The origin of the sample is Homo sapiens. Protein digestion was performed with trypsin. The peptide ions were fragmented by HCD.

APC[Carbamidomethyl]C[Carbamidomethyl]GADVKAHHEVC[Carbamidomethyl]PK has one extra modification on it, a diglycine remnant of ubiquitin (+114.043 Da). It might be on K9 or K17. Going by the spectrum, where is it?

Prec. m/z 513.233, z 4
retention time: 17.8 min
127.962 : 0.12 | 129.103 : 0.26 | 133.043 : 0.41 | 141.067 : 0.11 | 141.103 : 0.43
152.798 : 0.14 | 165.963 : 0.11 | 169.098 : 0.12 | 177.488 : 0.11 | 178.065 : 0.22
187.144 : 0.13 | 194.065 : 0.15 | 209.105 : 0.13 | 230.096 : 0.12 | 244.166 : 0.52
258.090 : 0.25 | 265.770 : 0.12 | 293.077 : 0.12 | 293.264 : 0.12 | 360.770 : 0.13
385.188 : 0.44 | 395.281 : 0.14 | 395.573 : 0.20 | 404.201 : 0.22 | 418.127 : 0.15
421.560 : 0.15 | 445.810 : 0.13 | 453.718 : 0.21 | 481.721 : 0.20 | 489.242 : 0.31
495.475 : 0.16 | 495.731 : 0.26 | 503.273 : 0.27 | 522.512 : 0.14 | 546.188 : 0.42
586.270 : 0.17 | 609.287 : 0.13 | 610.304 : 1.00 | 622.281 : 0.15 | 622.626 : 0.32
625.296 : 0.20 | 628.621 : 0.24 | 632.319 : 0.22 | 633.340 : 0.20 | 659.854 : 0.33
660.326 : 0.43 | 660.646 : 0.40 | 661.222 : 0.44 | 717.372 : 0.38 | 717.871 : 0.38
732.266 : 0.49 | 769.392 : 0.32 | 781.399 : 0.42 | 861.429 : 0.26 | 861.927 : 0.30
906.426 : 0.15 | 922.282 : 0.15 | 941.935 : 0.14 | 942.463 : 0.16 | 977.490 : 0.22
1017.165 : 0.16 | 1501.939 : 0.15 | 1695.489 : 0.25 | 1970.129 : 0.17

The modification resides on K9; written in full, APC[Carbamidomethyl]C[Carbamidomethyl]GADVK[GG]AHHEVC[Carbamidomethyl]PK. The site that agrees with y2 at 244.166, y6^2 at 385.188 and y6 at 769.392 is K9 and not K17.

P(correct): 99%
Annotated peaks: 610.304 y9^2; 244.166 y2; 732.266 b7; 661.222 int(PC[Carbamidomethyl]C[Carbamidomethyl]GAD); 385.188 y6^2; 141.103 a2; 660.326 y16^3; 781.399 y13^2; 546.188 b5; 133.043 imm C(cam); 717.871 y11^2 M+1; 717.372 y11^2; 659.854 y10^2; 769.392 y6; 489.242 y8^2; 861.927 y14^2 M+1; 503.273 y4; 861.429 y14^2; 495.731 y16^4 M+1; 129.103 y1-H2O; 404.201 y3; 632.319 y5; 977.490 y8; 453.718 y7^2; 495.475 y16^4; 906.426 y7; 418.127 int(PC[Carbamidomethyl]C[Carbamidomethyl]); 209.105 int(AH); 169.098 b2